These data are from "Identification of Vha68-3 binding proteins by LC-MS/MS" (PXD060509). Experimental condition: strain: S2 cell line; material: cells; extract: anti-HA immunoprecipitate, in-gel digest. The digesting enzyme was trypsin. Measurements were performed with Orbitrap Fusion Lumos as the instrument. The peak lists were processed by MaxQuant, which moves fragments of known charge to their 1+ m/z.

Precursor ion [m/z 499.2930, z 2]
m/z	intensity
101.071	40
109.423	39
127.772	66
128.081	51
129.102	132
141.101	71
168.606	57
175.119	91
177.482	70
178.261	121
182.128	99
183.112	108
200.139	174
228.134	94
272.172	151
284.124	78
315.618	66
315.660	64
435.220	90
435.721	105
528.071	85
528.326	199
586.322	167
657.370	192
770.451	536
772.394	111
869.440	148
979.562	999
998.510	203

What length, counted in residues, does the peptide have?
8 residues long.

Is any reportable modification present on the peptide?
No modification to report.

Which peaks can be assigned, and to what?
175.119	y1 +R
272.172	y2 +P
528.326	y4 +QK
657.370	y5 +E
770.451	y6 +L
228.134	b2 +QV
101.071	a1
200.139	a2

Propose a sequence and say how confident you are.
1. QVLEQKPR (prob. 98%)

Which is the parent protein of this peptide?
ER membrane protein complex subunit 1 (EMC1, Q9VHY6), residues 77 to 84.

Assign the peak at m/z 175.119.
It is y1 at m/z 175.119: the last residue (R), charge 1+.